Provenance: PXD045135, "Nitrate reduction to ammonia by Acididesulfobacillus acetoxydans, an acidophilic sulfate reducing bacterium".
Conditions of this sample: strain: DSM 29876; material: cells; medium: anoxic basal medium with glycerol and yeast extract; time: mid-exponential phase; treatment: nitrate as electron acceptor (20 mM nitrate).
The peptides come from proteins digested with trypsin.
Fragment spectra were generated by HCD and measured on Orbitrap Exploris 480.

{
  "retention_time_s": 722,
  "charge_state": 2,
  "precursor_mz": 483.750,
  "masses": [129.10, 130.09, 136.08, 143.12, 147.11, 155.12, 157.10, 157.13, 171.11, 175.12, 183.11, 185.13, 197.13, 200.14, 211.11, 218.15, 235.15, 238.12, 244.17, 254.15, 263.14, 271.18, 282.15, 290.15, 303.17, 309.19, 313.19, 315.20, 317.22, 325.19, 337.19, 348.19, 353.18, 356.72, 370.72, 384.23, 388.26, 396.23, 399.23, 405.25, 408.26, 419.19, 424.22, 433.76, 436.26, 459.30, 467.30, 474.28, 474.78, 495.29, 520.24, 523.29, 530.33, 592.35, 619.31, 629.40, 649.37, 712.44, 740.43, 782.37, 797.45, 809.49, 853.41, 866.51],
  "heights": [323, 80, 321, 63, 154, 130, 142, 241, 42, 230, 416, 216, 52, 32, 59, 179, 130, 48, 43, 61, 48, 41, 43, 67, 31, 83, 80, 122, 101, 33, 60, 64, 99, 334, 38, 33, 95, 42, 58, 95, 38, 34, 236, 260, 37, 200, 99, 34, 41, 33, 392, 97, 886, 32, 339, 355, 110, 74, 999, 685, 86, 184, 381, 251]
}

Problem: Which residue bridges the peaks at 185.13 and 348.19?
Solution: The residue mass of tyrosine (Y) is 163.06, which matches the gap of 163.06.

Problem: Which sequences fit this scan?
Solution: IAYVTEDR
Match confidence: near certain, 99%

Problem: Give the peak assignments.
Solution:
175.12	y1
290.15	y2
419.19	y3
520.24	y4
619.31	y5
782.37	y6
853.41	y7
185.13	b2
348.19	b3
157.13	a2
136.08	immonium Y

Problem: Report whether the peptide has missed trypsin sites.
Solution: Zero.

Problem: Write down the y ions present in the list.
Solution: y1, y2, y3, y4, y5, y6 and y7.

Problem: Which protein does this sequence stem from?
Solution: ABC transporter (DEACI_0418, A0A8S0WED2), residues 345 to 352.

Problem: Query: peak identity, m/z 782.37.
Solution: It is y6 at m/z 782.37: the last 6 residues (YVTEDR), charge 1+.